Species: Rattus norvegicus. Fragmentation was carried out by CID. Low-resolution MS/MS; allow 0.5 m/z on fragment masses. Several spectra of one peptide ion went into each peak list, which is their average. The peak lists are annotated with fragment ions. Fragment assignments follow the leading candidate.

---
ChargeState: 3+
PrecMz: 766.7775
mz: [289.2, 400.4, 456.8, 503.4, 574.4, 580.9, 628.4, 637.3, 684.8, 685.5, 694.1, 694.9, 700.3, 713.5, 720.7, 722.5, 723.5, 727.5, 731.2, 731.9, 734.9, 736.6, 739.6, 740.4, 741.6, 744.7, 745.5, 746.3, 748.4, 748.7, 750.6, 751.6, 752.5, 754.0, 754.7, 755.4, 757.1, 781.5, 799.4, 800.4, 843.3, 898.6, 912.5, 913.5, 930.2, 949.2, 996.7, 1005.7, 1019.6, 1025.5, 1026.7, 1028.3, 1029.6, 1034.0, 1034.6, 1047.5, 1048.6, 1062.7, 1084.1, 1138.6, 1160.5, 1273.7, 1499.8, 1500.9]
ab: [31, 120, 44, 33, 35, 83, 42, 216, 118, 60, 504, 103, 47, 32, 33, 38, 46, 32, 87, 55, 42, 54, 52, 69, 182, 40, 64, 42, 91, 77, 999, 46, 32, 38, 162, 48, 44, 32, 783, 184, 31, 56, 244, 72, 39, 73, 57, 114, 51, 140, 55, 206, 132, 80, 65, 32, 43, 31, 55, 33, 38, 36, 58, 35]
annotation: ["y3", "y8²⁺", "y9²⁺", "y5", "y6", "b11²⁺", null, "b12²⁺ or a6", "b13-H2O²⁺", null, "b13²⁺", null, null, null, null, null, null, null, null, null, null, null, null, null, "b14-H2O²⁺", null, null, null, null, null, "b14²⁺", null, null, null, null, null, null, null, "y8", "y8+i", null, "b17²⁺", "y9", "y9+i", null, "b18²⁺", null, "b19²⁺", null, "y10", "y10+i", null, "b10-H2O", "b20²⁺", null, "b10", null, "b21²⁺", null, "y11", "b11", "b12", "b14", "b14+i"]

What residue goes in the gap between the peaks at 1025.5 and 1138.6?
Here the gap is 113.1, a match for leucine or isoleucine (L/I) with its residue mass of 113.1.

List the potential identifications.
* HVSILDLPGDILIIPQATLGGR | 0.99

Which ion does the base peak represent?
At m/z 750.6 the ion is b14²⁺, which denotes the first 14 residues (HVSILDLPGDILII), charge 2+.

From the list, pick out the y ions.
y3, y5, y6, y8, y9, y10 and y11.

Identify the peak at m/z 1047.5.
m/z 1047.5 is b10: the first 10 residues (HVSILDLPGD), charge 1+.